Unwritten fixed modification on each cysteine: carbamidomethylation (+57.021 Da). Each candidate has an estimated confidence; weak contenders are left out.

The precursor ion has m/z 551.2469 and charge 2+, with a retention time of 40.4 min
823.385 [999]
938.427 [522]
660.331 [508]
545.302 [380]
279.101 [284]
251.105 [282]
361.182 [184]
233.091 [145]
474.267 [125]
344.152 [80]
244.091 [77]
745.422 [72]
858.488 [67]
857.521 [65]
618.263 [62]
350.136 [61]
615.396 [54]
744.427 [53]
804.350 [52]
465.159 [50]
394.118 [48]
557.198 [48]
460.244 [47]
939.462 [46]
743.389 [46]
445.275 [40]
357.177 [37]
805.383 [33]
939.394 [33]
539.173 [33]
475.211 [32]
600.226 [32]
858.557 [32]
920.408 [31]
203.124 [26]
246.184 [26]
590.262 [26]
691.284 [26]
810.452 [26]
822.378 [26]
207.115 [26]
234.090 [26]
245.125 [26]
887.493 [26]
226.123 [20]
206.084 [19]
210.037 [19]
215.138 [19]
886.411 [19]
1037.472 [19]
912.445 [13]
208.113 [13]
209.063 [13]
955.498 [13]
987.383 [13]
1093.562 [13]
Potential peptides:
* YDYDALGER 0.99
Calculated monoisotopic mass: 1100.4775 Da
Mass error: +1.6 ppm
Share of listed intensity explained: 72%
Cleavages seen: 6 of 8
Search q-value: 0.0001
Neutral mass: 1100.479 Da
Assigned peaks: 251.105 [a2], 279.101 [b2], 344.152 [y3-NH3], 350.136 [int YDA], 357.177 [int DALG], 361.182 [y3], 465.159 [int DYDA], 474.267 [y4], 539.173 [b4-H2O], 545.302 [y5], 557.198 [b4], 660.331 [y6], 805.383 [y7-H2O], 823.385 [y7], 920.408 [y8-H2O], 938.427 [y8]

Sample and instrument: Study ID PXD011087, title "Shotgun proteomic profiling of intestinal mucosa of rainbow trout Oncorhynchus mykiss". The sample originates from Oncorhynchus mykiss. Recorded for this sample: material: posterior intestinal mucosa; treatment: mock exposure (sterile tryptic soya broth); time: 3 days post exposure; extract: FASP tryptic digest. Digested with trypsin. Spectra were acquired on TripleTOF 5600.